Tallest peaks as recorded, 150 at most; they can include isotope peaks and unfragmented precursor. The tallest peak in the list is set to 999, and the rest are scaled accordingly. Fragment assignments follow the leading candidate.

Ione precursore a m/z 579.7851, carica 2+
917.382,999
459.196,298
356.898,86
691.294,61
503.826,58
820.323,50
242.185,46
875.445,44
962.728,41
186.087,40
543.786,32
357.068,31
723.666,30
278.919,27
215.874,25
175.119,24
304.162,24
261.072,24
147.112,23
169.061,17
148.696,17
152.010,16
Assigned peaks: {"175.119": "y1 +R", "304.162": "y2 +E", "691.294": "y5 +EEE", "820.323": "y6 +E", "917.382": "y7 +P", "459.196": "y7^2", "242.185": "b2 +LK"}
Peptide call: LKPEEEEER
Estimated probability: 99%
Calculated mass: 1157.5564 Da
Precursor mass error: -0.7 ppm
Intensity explained: 75%
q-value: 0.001
From protein: Blue light photoreceptor (AN1_LOCUS483, A0A654E6W6)
Residues: 543-551
Species: Arabidopsis thaliana
Measured neutral mass: 1157.556 Da
Residues whose order the peaks leave open: L1-K2

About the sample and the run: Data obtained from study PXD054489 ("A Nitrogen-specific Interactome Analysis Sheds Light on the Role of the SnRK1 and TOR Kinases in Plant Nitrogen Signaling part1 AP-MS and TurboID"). Sample species: Arabidopsis thaliana. Experimental condition: strain: PSB-D cell culture; material: cell suspension culture cells. enzyme=trypsin. Measurements were performed with Q Exactive as the instrument.